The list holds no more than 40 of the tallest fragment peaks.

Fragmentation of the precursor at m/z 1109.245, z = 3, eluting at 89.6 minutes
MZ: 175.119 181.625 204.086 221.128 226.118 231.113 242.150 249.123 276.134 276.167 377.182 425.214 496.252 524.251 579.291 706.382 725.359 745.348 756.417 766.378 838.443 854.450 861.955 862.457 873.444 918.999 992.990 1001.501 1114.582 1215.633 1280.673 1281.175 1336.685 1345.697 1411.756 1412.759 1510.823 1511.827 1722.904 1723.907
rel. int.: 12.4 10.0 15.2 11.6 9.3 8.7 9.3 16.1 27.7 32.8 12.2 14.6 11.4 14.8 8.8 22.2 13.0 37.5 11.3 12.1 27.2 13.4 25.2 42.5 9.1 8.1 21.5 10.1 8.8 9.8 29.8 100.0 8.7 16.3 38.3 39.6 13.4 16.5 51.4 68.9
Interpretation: FTFQLEPQAQATQIPDVPVTLQKPEQDTR [probable]
Mods: none
Calculated mass: 3324.6990 Da
Share of listed intensity explained: 72%
Backbone bonds with an ion: 13 of 28
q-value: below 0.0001
Observed mass: 3324.713 Da
Labelled peaks:
175.119: y1
221.128: a2
226.118: int(PQ)
231.113: b2-H2O
242.150: int(QL)
249.123: b2
276.134: int(FQ)
276.167: y2
377.182: int(TFQ)
425.214: int(PQAQ)
496.252: a4
524.251: b4
706.382: y12²⁺
745.348: y6
766.378: b6
861.955: y15²⁺
862.457: y15²⁺ iso1
873.444: y7
1001.501: y8
1114.582: y9
1215.633: y10
1280.673: y23²⁺
1336.685: y24-NH3²⁺
1411.756: y12
1412.759: y12 iso1
1510.823: y13
1511.827: y13 iso1
1722.904: y15
1723.907: y15 iso1

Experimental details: Material from Cricetulus griseus was analysed. Recorded for this sample: strain: CHO-K1GS (non-antibody producing); material: cell pellet; medium: CD FortiCHO with 4 mM L-glutamine; treatment: cycloheximide before harvest; dose: 100 µg/ml for 5 min; time: 96 h (exponential phase). Digest: trypsin. Data were collected with HCD fragmentation on Orbitrap Eclipse.